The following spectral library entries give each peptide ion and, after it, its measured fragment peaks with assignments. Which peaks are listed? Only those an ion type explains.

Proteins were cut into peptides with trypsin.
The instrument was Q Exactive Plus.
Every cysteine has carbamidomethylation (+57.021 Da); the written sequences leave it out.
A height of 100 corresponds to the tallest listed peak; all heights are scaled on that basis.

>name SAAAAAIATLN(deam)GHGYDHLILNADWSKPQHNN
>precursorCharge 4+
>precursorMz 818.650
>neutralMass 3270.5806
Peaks
mz[230.113]=100 b3, mz[273.154]=21 a4, mz[283.140]=43 b4-H2O, mz[285.155]=34 int. AAAA, mz[301.150]=61 b4, mz[354.176]=65 b5-H2O,
mz[372.186]=46 b5, mz[384.161]=20 y3, mz[425.212]=31 b6-H2O, mz[443.223]=58 b6, mz[609.271]=63 y5, mz[811.043]=22 y21+++,
mz[824.404]=29 y7, mz[882.421]=22 y23+++, mz[882.754]=39 y23+++ isotope, mz[906.099]=36 y24+++, mz[906.430]=73 y24+++ isotope, mz[943.793]=28 y25+++,
mz[967.475]=23 y26+++, mz[1010.477]=36 y8, mz[1061.508]=23 y18++, mz[1125.513]=21 y9, mz[1207.552]=21 y21-NH3++, mz[1216.065]=45 y21++,
mz[1310.586]=24 y11, mz[1423.665]=21 y12
END
Estimated probability: 0.90